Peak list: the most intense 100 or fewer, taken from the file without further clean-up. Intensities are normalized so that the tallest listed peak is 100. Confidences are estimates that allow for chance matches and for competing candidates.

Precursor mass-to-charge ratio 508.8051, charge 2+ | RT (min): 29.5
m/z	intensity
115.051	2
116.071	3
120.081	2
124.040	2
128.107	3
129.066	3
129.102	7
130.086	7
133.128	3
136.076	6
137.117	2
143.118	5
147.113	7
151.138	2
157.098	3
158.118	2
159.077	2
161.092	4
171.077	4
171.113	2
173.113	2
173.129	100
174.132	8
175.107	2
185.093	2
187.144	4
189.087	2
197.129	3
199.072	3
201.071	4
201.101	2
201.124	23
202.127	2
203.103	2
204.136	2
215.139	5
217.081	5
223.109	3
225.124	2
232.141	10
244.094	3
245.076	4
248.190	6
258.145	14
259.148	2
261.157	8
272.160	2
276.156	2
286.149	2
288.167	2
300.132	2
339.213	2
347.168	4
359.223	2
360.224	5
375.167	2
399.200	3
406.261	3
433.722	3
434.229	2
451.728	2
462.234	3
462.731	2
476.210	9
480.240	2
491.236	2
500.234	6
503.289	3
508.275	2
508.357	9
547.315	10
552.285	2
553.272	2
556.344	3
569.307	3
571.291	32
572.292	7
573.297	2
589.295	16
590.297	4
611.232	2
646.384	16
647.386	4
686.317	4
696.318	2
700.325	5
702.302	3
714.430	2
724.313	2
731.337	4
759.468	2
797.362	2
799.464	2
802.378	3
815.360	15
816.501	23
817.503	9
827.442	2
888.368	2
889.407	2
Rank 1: TVGIVGNQPK[+4.0251] (prob. 0.99)
Theoretical neutral mass: 1015.5964 Da; Mass error: -0.7 ppm; Matched intensity: 36%; Bond coverage: 6 of 9; Protein: Propionyl-CoA carboxylase beta chain, mitochondrial (PCCB, P05166); Species: Homo sapiens; Precursor neutral mass: 1015.596 Da; Order not shown by the fragments: T1-V2, G6-Q8
Ion assignments:
133.128 → y1-H2O
151.138 → y1
173.129 → a2
174.132 → a2 13C
201.124 → b2
202.127 → b2 13C
248.190 → y2
258.145 → b3
259.148 → b3 13C
300.132 → internal GNQ
359.223 → y3-NH3
399.200 → internal VGNQ
547.315 → y5
646.384 → y6
647.386 → y6 13C
759.468 → y7
799.464 → y8-NH3

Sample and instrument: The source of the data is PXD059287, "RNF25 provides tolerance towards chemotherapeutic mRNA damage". This one is from Homo sapiens. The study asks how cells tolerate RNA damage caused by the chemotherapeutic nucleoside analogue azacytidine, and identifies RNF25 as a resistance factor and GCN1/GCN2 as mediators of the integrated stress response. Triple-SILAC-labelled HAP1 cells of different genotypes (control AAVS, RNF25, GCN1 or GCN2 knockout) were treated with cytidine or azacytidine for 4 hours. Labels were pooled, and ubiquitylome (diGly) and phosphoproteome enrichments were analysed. Experimental condition: strain: HAP1; material: cells; dose: 5 µM; time: 4 hours; extract: diGly (ubiquitin remnant) peptide enrichment. Digest: trypsin. Setup: Q Exactive Plus, HCD.